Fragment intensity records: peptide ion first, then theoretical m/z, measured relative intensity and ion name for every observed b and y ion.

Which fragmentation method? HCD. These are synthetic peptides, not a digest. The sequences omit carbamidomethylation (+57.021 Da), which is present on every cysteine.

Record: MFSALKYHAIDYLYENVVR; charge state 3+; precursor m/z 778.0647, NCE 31
175.119 370 y1
279.116 280 b2
487.299 260 y4
489.747 170 b8 2+
525.266 170 b9 2+
581.807 120 b10 2+
616.341 280 y5
639.321 320 b11 2+
746.383 190 y12 2+
779.405 999 y6
891.962 160 y14 2+
892.489 549 y7
948.504 210 y15 2+
978.487 180 b8
984.023 220 y16 2+
1027.539 849 y17 2+
1055.552 370 y8
1101.073 320 y18 2+
1162.608 160 b10
1170.579 549 y9
1283.663 320 y10
1354.700 210 y11
1491.759 150 y12

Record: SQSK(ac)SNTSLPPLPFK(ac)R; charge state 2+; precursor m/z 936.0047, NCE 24
175.119 20 y1
216.098 20 b2
473.235 30 b4
560.267 20 b5
589.346 200 y4
674.310 10 b6
775.358 30 b7
784.943 10 y13 2+
799.482 50 y6
828.459 30 y14 2+
862.390 20 b8
896.535 999 y7
975.474 120 b9
1009.619 60 y8
1096.651 60 y9
1197.699 40 y10
1282.664 50 b12
1311.742 40 y11
1398.774 60 y12
1655.911 10 y14

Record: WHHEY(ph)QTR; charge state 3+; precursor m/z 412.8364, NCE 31
175.119 260 y1
276.167 340 y2
324.146 150 b2
404.225 360 y3
417.142 40 b5 2+
457.182 999 y6 2+
461.204 130 b3
525.711 929 y7 2+
647.255 410 y4
776.297 509 y5
913.356 310 y6

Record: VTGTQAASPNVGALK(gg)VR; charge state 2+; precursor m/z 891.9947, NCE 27
175.119 40 y1
201.123 30 b2
274.187 40 y2
359.193 40 b4
487.251 50 b5
516.325 60 y3
534.320 20 y9 2+
558.288 60 b6
577.836 30 y10 2+
629.409 30 y4
648.873 10 y12 2+
700.446 20 y5
712.902 40 y13 2+
716.357 60 b8
757.468 220 y6
763.426 10 y14 2+
791.937 50 y15 2+
842.460 30 y16 2+
856.536 50 y7
927.453 10 b10
970.579 30 y8
1026.521 30 b11
1067.632 999 y9
1154.664 669 y10
1225.701 440 y11
1296.738 300 y12
1424.797 70 y13
1509.802 10 b15